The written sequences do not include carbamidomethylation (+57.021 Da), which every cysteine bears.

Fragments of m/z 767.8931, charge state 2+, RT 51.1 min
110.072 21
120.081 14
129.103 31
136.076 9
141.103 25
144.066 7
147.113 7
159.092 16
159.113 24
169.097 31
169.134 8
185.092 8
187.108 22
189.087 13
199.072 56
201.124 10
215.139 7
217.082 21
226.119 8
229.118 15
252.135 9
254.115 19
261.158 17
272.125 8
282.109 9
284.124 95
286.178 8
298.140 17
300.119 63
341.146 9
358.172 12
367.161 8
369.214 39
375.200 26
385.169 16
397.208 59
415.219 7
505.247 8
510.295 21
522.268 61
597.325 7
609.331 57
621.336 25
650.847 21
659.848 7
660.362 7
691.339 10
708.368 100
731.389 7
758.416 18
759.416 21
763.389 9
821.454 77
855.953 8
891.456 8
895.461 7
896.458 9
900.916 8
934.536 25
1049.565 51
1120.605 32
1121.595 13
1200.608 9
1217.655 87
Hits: {"DTTPADIISVFNNK": 0.99}
Formula: C67H107N17O24 | Monoisotopic mass: 1533.7675 Da | Precursor mass error: +2.7 ppm | Share of listed intensity explained: 76% | Bond coverage: 12 of 13 | From protein: Pyruvate:ferredoxin oxidoreductase (nifJ, B0MBA7) | Residues: 369-382 | Observed mass: 1533.772 Da
Interpreted peaks:
110.072 21 unassigned
120.081 14 F immonium
129.103 31 y1-H2O
136.076 9 unassigned
141.103 25 int(PA-CO)
144.066 7 unassigned
147.113 7 y1
159.092 16 unassigned
159.113 24 int(SV-CO)
169.097 31 int(PA)
169.134 8 unassigned
185.092 8 unassigned
187.108 22 int(SV)
189.087 13 a2
199.072 56 b2-H2O
201.124 10 int(IS)
215.139 7 unassigned
217.082 21 b2
226.119 8 unassigned
229.118 15 int(DI)
252.135 9 unassigned
254.115 19 unassigned
261.158 17 y2
272.125 8 unassigned
282.109 9 unassigned
284.124 95 int(PAD)
286.178 8 unassigned
298.140 17 unassigned
300.119 63 b3-H2O
341.146 9 unassigned
358.172 12 y3-NH3
367.161 8 unassigned
369.214 39 unassigned
375.200 26 y3
385.169 16 unassigned
397.208 59 int(PADI)
415.219 7 unassigned
505.247 8 unassigned
510.295 21 int(PADII)
522.268 61 y4
597.325 7 int(PADIIS)
609.331 57 y11²⁺
621.336 25 y5
650.847 21 y12-H2O²⁺
659.848 7 y12²⁺
660.362 7 unassigned
691.339 10 y6-NH3
708.368 100 y6
731.389 7 unassigned
758.416 18 unassigned
759.416 21 unassigned
763.389 9 unassigned
821.454 77 y7
855.953 8 unassigned
891.456 8 unassigned
895.461 7 unassigned
896.458 9 unassigned
900.916 8 unassigned
934.536 25 y8
1049.565 51 y9
1120.605 32 y10
1121.595 13 unassigned
1200.608 9 unassigned
1217.655 87 y11

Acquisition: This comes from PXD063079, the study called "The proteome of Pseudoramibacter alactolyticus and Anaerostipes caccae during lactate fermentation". Species listed for the study: Anaerostipes caccae and Pseudoramibacter alactolyticus. The sample: material: cells; time: mid-exponential phase. The digestion used trypsin. Acquisition details: instrument Q Exactive, fragmentation HCD.